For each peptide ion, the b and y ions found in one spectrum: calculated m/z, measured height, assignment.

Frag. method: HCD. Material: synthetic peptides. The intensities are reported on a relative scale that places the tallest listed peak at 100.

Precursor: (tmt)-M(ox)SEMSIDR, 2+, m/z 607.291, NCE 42
175.119 100 y1 / 290.146 4 y2 /
377.206 2 b1 / 403.230 3 y3 /
490.262 4 y4 / 621.302 32 y5 /
724.321 2 b4 / 750.345 17 y6 /
811.353 3 b5 / 837.377 15 y7

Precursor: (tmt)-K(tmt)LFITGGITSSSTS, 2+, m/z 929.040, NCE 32
106.050 1 y1 / 207.098 12 y2 /
294.130 3 y3 / 381.162 3 y4 /
468.194 3 y5 / 569.241 5 y6 /
587.428 18 b1 / 588.381 100 b7²⁺ /
644.923 83 b8²⁺ / 695.447 71 b9²⁺ /
700.512 12 b2 / 738.963 31 b10²⁺ /
782.479 17 b11²⁺ / 825.995 11 b12²⁺ /
847.581 17 b3 / 876.519 6 b13²⁺ /
960.665 16 b4 / 1061.712 9 b5 /
1118.734 5 b6 / 1175.755 17 b7 /
1288.839 13 b8 / 1389.887 5 b9 /
1476.919 2 b10 / 1563.951 1 b11

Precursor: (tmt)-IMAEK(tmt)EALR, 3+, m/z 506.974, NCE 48
175.119 100 y1 / 288.203 6 y2 /
343.254 52 b1 / 359.240 26 y3 /
423.274 6 y5²⁺ / 474.295 30 b2 /
488.283 7 y4 / 516.320 25 b5²⁺ /
523.314 5 y7²⁺ / 545.332 23 b3 /
580.841 21 b6²⁺ / 588.834 7 y8²⁺ /
616.360 8 b7²⁺ / 674.374 19 b4 /
1045.620 4 y7 / 1176.661 2 y8

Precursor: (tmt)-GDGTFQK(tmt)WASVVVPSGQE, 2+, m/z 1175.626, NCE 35
276.119 5 y2 / 287.192 3 b1 /
333.140 6 y3 / 402.219 25 b2 /
420.173 5 y4 / 459.240 2 b3 /
517.225 60 y5 / 560.288 4 b4 /
616.294 10 y6 / 707.356 5 b5 /
725.398 39 b9²⁺ / 768.914 100 b10²⁺ /
818.448 95 b11²⁺ / 835.415 7 b6 /
867.983 92 b12²⁺ / 917.517 25 b13²⁺ /
1192.673 6 b7 / 1378.752 4 b8 /
1449.789 3 b9 / 1536.821 3 b10 /
1635.890 2 b11 / 1734.958 2 b12

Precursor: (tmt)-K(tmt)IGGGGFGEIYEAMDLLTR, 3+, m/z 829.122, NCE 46
175.119 94 y1 / 276.167 23 y2 /
294.218 23 b1²⁺ / 350.760 9 b2²⁺ /
379.270 12 b3²⁺ / 389.251 14 y3 /
407.781 15 b4²⁺ / 436.292 28 b5²⁺ /
464.803 64 b6²⁺ / 502.335 98 y4 /
538.337 42 b7²⁺ / 566.848 66 b8²⁺ /
587.428 52 b1 / 617.362 73 y5 /
631.369 100 b9²⁺ / 687.911 14 b10²⁺ /
700.512 10 b2 / 748.402 7 y6 /
757.534 6 b3 / 769.443 2 b11²⁺ /
814.555 7 b4 / 819.439 19 y7 /
833.964 2 b12²⁺ / 871.577 8 b5 /
928.598 14 b6 / 948.482 11 y8 /
1075.666 8 b7 / 1105.600 5 b17²⁺ /
1111.545 10 y9 / 1132.688 10 b8 /
1224.629 3 y10 / 1261.730 12 b9 /
1353.672 1 y11 / 1374.815 1 b10 /
1410.693 1 y12 / 1785.848 1 y17

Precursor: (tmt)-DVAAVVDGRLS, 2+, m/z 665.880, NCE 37
219.134 5 y2 / 345.197 35 b1 /
375.235 1 y3 / 432.257 100 y4 /
444.266 20 b2 / 515.303 26 b3 /
547.283 4 y5 / 556.817 39 b9²⁺ /
586.340 52 b4 / 613.359 5 b10²⁺ /
646.352 6 y6 / 685.408 52 b5 /
745.420 6 y7 / 784.477 18 b6 /
816.457 10 y8 / 887.495 18 y9 /
899.504 53 b7 / 956.525 6 b8 /
986.563 27 y10

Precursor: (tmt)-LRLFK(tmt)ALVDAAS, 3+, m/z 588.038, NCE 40
106.050 17 y1 / 177.087 12 y2 /
250.181 2 b2²⁺ / 343.254 2 b1 /
558.887 10 b5²⁺ / 594.405 17 b6²⁺ /
650.947 21 b7²⁺ / 700.481 10 b8²⁺ /
757.995 100 b9²⁺ / 759.508 2 b4 /
793.513 17 b10²⁺

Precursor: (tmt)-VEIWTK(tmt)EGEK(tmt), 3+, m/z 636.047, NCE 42
329.239 43 b1 / 376.276 55 y1 /
458.281 100 b2 / 524.824 12 y5²⁺ /
562.340 41 y3 / 571.365 38 b3 /
575.348 14 y6²⁺ / 608.379 11 b6²⁺ /
668.387 22 y7²⁺ / 691.382 28 y4 /
724.929 15 y8²⁺ / 757.445 19 b4 /
765.932 5 b9²⁺ / 789.451 13 y9²⁺ /
858.492 9 b5 / 1149.688 7 y6

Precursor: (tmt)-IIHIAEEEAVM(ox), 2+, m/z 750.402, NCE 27
166.053 15 y1 / 265.122 14 y2 /
336.159 4 y3 / 343.254 2 b1 /
389.263 3 b5²⁺ / 453.784 6 b6²⁺ /
456.338 3 b2 / 465.201 1 y4 /
518.305 13 b7²⁺ / 582.827 44 b8²⁺ /
593.397 9 b3 / 618.345 100 b9²⁺ /
667.880 18 b10²⁺ / 706.481 9 b4 /
777.518 8 b5 / 906.561 7 b6 /
1035.604 6 b7 / 1164.646 12 b8 /
1235.683 17 b9 / 1334.752 6 b10

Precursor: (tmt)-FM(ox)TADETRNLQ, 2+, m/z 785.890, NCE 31
147.076 49 y1 / 260.160 11 y2 /
377.239 61 b1 / 524.274 15 b2 /
530.305 10 y4 / 599.292 22 b8²⁺ /
625.322 13 b3 / 631.352 88 y5 /
656.314 20 b9²⁺ / 696.359 13 b4 /
712.856 35 b10²⁺ / 760.395 100 y6 /
811.386 37 b5 / 875.422 12 y7 /
940.428 28 b6 / 946.459 30 y8 /
1047.506 22 y9 / 1194.542 7 y10

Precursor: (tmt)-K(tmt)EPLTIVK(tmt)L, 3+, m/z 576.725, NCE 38
294.218 15 b1²⁺ / 358.739 100 b2²⁺ /
407.265 26 b3²⁺ / 463.807 53 b4²⁺ /
489.360 47 y2 / 514.331 65 b5²⁺ /
570.873 55 b6²⁺ / 571.373 25 y8²⁺ /
587.428 11 b1 / 588.428 55 y3 /
620.407 34 b7²⁺ / 701.512 33 y4 /
716.471 14 b2 / 802.560 40 y5 /
915.644 5 y6 / 1012.697 35 y7 /
1027.655 9 b5 / 1140.739 9 b6 /
1141.739 12 y8

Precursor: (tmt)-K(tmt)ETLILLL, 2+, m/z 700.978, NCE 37
245.186 6 y2 / 465.805 69 b4²⁺ /
522.347 100 b5²⁺ / 578.889 63 b6²⁺ /
587.428 2 b1 / 635.431 7 b7²⁺ /
716.471 1 b2 / 817.518 3 b3 /
930.602 7 b4 / 1043.687 6 b5 /
1156.771 3 b6

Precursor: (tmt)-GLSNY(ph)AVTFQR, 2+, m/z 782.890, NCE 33
175.119 100 y1 / 287.192 51 b1 /
303.178 34 y2 / 400.276 70 b2 /
450.246 33 y3 / 487.308 26 b3 /
551.294 39 y4 / 601.351 16 b4 /
650.362 10 y5 / 721.399 17 y6 /
844.380 17 b5 / 915.417 31 b6 /
964.429 6 y7 / 1014.486 34 b7 /
1078.472 10 y8 / 1115.534 11 b8 /
1165.504 27 y9 / 1262.602 7 b9 /
1278.588 10 y10 / 1390.661 22 b10

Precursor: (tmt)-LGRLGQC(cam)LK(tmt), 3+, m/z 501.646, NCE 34
245.184 2 y2²⁺ / 278.692 19 b3²⁺ /
325.199 7 y3²⁺ / 335.234 2 b4²⁺ /
343.254 20 b1 / 363.745 7 b5²⁺ /
376.276 100 y1 / 400.276 7 b2 /
427.774 8 b6²⁺ / 489.360 63 y2 /
507.789 18 b7²⁺ / 552.331 3 y7²⁺ /
556.377 2 b3 / 564.331 10 b8²⁺ /
580.842 25 y8²⁺ / 649.390 63 y3 /
726.482 10 b5 / 777.449 7 y4 /
834.471 19 y5 / 854.541 3 b6 /
947.555 14 y6 / 1014.572 2 b7 /
1127.656 5 b8